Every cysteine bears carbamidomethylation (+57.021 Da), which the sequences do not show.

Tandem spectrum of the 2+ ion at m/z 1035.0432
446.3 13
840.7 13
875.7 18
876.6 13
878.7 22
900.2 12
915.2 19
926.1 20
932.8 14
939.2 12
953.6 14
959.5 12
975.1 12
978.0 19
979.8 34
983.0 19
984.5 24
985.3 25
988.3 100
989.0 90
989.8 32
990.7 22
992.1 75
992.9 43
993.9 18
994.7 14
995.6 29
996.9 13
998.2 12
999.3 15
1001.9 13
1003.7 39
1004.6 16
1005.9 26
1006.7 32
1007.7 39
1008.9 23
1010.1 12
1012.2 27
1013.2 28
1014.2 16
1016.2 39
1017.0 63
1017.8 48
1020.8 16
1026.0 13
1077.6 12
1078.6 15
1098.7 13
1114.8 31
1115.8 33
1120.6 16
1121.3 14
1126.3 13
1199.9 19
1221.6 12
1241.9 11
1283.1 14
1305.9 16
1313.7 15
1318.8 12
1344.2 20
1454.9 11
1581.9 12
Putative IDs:
#1 LYLVM[+15.9949]DQLADQFGIGTLR (confidence 50%)
#2 other (confidence 50%)
Neutral mass: 2068.072 Da
Annotation: 446.3 (y4), 1006.7 (y9), 1077.6 (y10), 1318.8 (y12), 840.7 (y15^2+), 1026.0 (prec-H2O^2+)

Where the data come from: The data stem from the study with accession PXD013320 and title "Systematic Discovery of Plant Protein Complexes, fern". organism=Ceratopteris richardii. Sample conditions: run type: fraction series; material: frond extract; extract: native extract, size exclusion chromatography. Peptides were produced with trypsin as the protease. Instrument for these spectra: Orbitrap Fusion. Fragment masses are of low resolution, good to about 0.5 m/z.